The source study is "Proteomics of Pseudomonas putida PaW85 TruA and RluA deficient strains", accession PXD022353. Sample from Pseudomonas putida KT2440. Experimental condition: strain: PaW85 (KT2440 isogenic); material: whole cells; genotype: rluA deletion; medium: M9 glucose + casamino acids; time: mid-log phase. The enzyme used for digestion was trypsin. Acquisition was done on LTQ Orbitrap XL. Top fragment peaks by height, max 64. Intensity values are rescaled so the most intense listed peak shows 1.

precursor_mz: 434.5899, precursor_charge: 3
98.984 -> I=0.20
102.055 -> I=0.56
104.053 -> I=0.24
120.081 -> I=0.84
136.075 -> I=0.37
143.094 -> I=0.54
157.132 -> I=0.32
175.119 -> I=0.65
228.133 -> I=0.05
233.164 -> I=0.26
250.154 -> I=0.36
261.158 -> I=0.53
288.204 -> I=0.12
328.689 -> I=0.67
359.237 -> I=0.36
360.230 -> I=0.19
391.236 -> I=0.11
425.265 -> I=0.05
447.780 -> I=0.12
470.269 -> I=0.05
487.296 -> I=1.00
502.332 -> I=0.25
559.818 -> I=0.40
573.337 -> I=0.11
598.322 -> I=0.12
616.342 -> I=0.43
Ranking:
  IFVVNLEQAIR [confident, 99%]
Modified residues: none
Molecular formula: C60H100N16O16
Theoretical neutral mass: 1300.7503 Da
Share of listed intensity explained: 59%
Protein: Activator of NRII(GlnL/NtrB) phosphatase (glnK, Q88CE7)
Position in protein: 91-101
Organism: Pseudomonas putida
Observed mass: 1300.748 Da
Stretches of unproven order: I1-F2, V4-N5
Peak labels:
98.984 -> I=0.20 <none>
102.055 -> I=0.56 <E immonium>
104.053 -> I=0.24 <none>
120.081 -> I=0.84 <F immonium>
136.075 -> I=0.37 <none>
143.094 -> I=0.54 <none>
157.132 -> I=0.32 <none>
175.119 -> I=0.65 <y(1)>
228.133 -> I=0.05 <int. NL>
233.164 -> I=0.26 <a(2)>
250.154 -> I=0.36 <none>
261.158 -> I=0.53 <b(2)>
288.204 -> I=0.12 <y(2)>
328.689 -> I=0.67 <none>
359.237 -> I=0.36 <y(3)>
360.230 -> I=0.19 <b(3)>
391.236 -> I=0.11 <none>
425.265 -> I=0.05 <none>
447.780 -> I=0.12 <none>
470.269 -> I=0.05 <y(4)-NH3>
487.296 -> I=1.00 <y(4)>
502.332 -> I=0.25 <none>
559.818 -> I=0.40 <none>
573.337 -> I=0.11 <b(5)>
598.322 -> I=0.12 <y(5)-H2O>
616.342 -> I=0.43 <y(5)>